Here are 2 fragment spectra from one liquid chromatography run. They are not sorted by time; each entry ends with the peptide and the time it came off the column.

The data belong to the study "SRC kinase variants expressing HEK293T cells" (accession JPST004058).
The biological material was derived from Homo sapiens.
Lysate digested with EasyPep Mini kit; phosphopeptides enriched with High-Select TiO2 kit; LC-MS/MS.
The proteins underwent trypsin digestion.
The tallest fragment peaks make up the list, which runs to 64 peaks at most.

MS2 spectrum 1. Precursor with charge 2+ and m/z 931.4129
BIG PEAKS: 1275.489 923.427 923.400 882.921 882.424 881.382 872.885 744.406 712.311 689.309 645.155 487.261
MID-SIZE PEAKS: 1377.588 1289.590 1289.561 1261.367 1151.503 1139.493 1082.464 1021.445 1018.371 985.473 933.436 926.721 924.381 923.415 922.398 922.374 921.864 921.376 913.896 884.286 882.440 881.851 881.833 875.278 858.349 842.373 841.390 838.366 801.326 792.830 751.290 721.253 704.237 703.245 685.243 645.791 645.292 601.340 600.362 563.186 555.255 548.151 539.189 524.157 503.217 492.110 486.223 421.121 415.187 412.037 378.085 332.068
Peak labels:
ion	m/z
y5	712.311
y7	924.381
y8	1021.445
y11	1289.561
y11++	645.292
y15++	838.366
b4	415.187
b5	486.223
b16++	858.349
y4-NH3	539.189
b13-NH3	1289.590
precursor-H3PO4++	882.424
precursor-H2O++	922.398
y11++ isotope	645.791
precursor-H3PO4++ isotope	882.921
Putative IDs:
  ADVEASPGNPPDRQNS(ph)K: 0.99
RT: 14.8 min

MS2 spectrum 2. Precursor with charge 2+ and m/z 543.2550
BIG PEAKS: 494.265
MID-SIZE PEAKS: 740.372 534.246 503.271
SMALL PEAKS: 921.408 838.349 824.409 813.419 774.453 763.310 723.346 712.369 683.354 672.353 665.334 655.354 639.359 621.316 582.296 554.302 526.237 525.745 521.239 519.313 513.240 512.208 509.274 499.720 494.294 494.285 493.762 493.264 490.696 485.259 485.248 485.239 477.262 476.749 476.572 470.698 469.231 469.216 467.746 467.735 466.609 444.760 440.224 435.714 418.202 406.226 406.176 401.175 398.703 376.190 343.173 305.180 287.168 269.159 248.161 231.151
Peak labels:
ion	m/z
y2	248.161
y3	305.180
y4	406.226
y5	519.313
b3	343.173
b8	838.349
y3-H2O	287.168
b5-H3PO4	469.216
b6-H3PO4	582.296
b7-H3PO4	683.354
b7-H2O	763.310
b8-H3PO4	740.372
precursor-H3PO4++	494.265
precursor-H2O++	534.246
Putative IDs:
  GREGS(ph)LTGTK: 0.99
RT: 10.7 min